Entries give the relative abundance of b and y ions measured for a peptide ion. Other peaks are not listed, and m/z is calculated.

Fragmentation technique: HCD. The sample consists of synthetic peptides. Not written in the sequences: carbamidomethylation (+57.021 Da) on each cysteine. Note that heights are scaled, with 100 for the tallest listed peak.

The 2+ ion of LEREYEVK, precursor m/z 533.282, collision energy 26
147.113   31 y1
243.134   2 b2
246.181   70 y2
399.235   1 b3
410.695   5 b6²⁺
412.219   8 y6²⁺
460.230   2 b7²⁺
476.740   2 y7²⁺
528.278   5 b4
538.287   4 y4
667.330   1 y5
691.341   4 b5
820.384   100 b6
823.431   1 y6
919.452   45 b7

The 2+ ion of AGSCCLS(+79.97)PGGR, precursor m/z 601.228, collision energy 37
129.066   12 b2
175.119   48 y1
216.098   6 b3
232.140   6 y2
289.162   11 y3
376.129   3 b4
386.215   100 y4
553.213   11 y5
666.297   7 y6
826.328   7 y7

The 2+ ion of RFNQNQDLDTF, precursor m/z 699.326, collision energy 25
166.086   33 y1
267.134   74 y2
304.177   5 b2
330.664   2 b5²⁺
382.161   8 y3
394.694   3 b6²⁺
418.220   7 b3
452.207   16 b7²⁺
495.245   3 y4
508.749   7 b8²⁺
546.278   19 b4
566.263   9 b9²⁺
610.272   2 y5
616.786   47 b10²⁺
660.321   15 b5
788.380   28 b6
852.373   2 y7
903.407   58 b7
1016.491   69 b8
1131.518   100 b9
1232.565   12 b10

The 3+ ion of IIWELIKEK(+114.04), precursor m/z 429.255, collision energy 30
227.175   48 b2
261.156   18 y1
390.198   20 y2
413.255   4 b3
518.293   72 y3
530.295   10 y7²⁺
542.297   24 b4
631.377   56 y4
744.461   100 y5
873.504   89 y6
1059.583   9 y7

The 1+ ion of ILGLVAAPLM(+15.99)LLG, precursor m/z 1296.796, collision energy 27
284.197   3 b3
397.281   3 b4
449.243   4 y4
496.349   3 b5
567.386   7 b6
638.424   20 b7
659.380   100 y6
730.417   32 y7
735.476   3 b8
801.454   10 y8
848.560   6 b9
900.522   2 y9
995.596   10 b10
1070.628   2 y11
1108.680   15 b11
1221.764   8 b12

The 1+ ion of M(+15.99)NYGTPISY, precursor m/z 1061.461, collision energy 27
262.086   40 b2
269.113   10 y2
382.197   2 y3
425.149   46 b3
479.250   100 y4
482.170   12 b4
580.298   11 y5
583.218   41 b5
637.319   3 y6
680.271   2 b6
793.355   9 b7
800.383   5 y7
880.387   3 b8

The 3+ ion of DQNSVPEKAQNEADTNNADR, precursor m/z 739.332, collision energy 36
175.119   41 y1
238.117   1 y4²⁺
244.093   100 b2
290.146   5 y2
358.136   22 b3
361.183   9 y3
445.168   21 b4
475.226   11 y4
485.235   2 b9²⁺
544.236   2 b5
589.269   16 y5
690.317   65 y6
706.326   1 b13²⁺
723.832   30 y13²⁺
788.353   9 y14²⁺
805.344   37 y7
836.880   71 y15²⁺
876.381   53 y8
886.414   7 y16²⁺
929.930   2 y17²⁺
969.464   1 b9
986.951   3 y18²⁺
1005.423   22 y9
1097.522   1 b10
1119.466   36 y10
1247.525   21 y11
1318.562   35 y12
1446.657   5 y13
1575.699   2 y14
1672.752   6 y15

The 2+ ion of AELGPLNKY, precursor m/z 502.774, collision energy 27
182.081   14 y1
201.087   100 b2
310.176   9 y2
314.171   11 b3
317.682   33 y5²⁺
346.192   6 y6²⁺
371.193   7 b4
402.734   28 y7²⁺
424.219   15 y3
537.303   4 y4
581.329   2 b6
634.356   37 y5
691.377   70 y6
695.372   2 b7
804.461   54 y7
823.467   1 b8
933.504   3 y8